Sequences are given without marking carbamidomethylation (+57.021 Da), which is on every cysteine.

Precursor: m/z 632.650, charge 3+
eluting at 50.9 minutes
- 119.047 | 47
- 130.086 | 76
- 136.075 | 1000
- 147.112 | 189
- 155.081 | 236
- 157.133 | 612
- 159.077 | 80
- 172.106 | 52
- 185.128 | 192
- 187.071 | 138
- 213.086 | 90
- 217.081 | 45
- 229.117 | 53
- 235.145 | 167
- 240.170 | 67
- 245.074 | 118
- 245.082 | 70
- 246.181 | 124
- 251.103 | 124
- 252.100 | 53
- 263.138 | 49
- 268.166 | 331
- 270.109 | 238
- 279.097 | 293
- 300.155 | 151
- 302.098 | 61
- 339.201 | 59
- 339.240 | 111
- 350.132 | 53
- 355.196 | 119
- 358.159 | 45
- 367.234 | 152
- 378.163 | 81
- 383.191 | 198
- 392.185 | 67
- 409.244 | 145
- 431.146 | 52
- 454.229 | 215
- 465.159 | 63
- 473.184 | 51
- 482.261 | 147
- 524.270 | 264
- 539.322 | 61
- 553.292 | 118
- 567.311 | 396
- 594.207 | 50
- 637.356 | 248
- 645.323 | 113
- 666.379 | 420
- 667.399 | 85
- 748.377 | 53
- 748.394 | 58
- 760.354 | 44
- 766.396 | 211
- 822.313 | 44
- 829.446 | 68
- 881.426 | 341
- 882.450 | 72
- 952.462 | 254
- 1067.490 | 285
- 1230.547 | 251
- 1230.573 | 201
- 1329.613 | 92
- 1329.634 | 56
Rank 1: AIDPGLVYDADEIDYVK (very high)
Mods: none; Explained intensity: 86%; Backbone bonds with an ion: 14 of 16; Species: Vitis vinifera; Measured neutral mass: 1894.928 Da
What each peak is:
- 119.047 | 47 [?]
- 130.086 | 76 [y1-NH3]
- 136.075 | 1000 [Y immonium]
- 147.112 | 189 [y1]
- 155.081 | 236 [internal-PG]
- 157.133 | 612 [a2]
- 159.077 | 80 [internal-DA-CO]
- 172.106 | 52 [?]
- 185.128 | 192 [b2]
- 187.071 | 138 [internal-DA]
- 213.086 | 90 [internal-DP]
- 217.081 | 45 [internal-DE-CO]
- 229.117 | 53 [internal-ID]
- 235.145 | 167 [internal-VY-CO]
- 240.170 | 67 [?]
- 245.074 | 118 [internal-DE]
- 245.082 | 70 [?]
- 246.181 | 124 [y2]
- 251.103 | 124 [internal-YD-CO]
- 252.100 | 53 [?]
- 263.138 | 49 [internal-VY]
- 268.166 | 331 [internal-PGL]
- 270.109 | 238 [internal-DPG]
- 279.097 | 293 [internal-YD]
- 300.155 | 151 [b3]
- 302.098 | 61 [internal-DAD]
- 339.201 | 59 [?]
- 339.240 | 111 [?]
- 350.132 | 53 [internal-YDA]
- 355.196 | 119 [?]
- 358.159 | 45 [internal-DEI]
- 367.234 | 152 [internal-PGLV]
- 378.163 | 81 [internal-VYD]
- 383.191 | 198 [internal-IDPG]
- 392.185 | 67 [internal-IDY]
- 409.244 | 145 [y3]
- 431.146 | 52 [internal-DADE]
- 454.229 | 215 [b5]
- 465.159 | 63 [internal-YDAD]
- 473.184 | 51 [internal-DEID]
- 482.261 | 147 [?]
- 524.270 | 264 [y4]
- 539.322 | 61 [a6]
- 553.292 | 118 [?]
- 567.311 | 396 [b6]
- 594.207 | 50 [?]
- 637.356 | 248 [y5]
- 645.323 | 113 [internal-PGLVYD]
- 666.379 | 420 [b7]
- 667.399 | 85 [?]
- 748.377 | 53 [?]
- 748.394 | 58 [y6-H2O]
- 760.354 | 44 [?]
- 766.396 | 211 [y6]
- 822.313 | 44 [?]
- 829.446 | 68 [b8]
- 881.426 | 341 [y7]
- 882.450 | 72 [?]
- 952.462 | 254 [y8]
- 1067.490 | 285 [y9]
- 1230.547 | 251 [y10]
- 1230.573 | 201 [?]
- 1329.613 | 92 [y11]
- 1329.634 | 56 [?]

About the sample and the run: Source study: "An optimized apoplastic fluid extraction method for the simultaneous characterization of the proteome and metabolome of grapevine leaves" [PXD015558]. The sample was sourced from Vitis vinifera. The study optimises a vacuum-infiltration-centrifugation method to extract apoplastic fluid from grapevine leaves for simultaneous proteome and metabolome profiling. Two cultivars, Trincadeira and Regent, were sampled from clonal plants. Proteins were fractionated by 1D gel and digested in-gel. Sample details: material: leaf apoplastic fluid; extract: apoplastic proteins, methanol/ammonium acetate precipitated, in-gel trypsin digest. Proteolysis: trypsin. Acquisition instrument: TripleTOF 6600.